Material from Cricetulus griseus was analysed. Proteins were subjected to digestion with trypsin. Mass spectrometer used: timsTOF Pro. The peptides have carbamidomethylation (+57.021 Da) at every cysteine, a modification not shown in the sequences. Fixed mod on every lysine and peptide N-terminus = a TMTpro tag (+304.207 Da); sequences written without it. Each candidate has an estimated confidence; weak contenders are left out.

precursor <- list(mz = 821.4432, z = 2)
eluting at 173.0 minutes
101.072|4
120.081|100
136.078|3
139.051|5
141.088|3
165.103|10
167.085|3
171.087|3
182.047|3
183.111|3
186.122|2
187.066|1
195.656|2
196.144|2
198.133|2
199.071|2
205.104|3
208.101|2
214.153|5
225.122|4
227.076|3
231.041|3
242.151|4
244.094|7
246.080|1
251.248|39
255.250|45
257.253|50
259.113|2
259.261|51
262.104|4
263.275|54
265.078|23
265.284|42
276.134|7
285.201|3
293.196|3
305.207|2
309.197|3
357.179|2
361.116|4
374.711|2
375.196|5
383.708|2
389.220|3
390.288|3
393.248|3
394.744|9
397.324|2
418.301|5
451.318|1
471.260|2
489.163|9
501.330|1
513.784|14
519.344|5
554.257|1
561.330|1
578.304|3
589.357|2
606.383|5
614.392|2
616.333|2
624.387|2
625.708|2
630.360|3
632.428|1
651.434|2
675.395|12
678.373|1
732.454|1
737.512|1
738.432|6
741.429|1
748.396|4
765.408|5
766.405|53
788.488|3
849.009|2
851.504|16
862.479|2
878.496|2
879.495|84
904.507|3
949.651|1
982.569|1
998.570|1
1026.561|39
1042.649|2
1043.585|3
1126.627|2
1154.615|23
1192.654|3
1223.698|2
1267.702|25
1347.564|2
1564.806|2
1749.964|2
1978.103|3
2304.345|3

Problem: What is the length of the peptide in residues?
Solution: 11 residues.

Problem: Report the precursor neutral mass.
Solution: (m/z − 1.00728) × 2 = 1640.872 Da.

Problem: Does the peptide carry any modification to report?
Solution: No modification to report.

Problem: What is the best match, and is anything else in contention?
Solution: {"ITSCIFQLLQD": 0.99}

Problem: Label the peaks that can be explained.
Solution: 120.081 Imm-F, 879.495 b5+, 766.405 b4+, 1026.561 b6+, 1267.702 b8+, 1154.615 b7+, 851.504 a5+, 244.094 y2-H2O+, 519.344 b2+, 606.383 b3+, 418.301 b1+, 101.072 Imm-Q, 262.104 y2+, 748.396 b4-H2O+, 389.220 internal IFQ, 1126.627 a7+, 357.179 y3-H2O+, 616.333 y5+, 501.330 b2-H2O+, 998.570 a6+

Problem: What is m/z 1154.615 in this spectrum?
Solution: The peak at m/z 1154.615 is b7+: the first 7 residues (ITSCIFQ), charge 1+.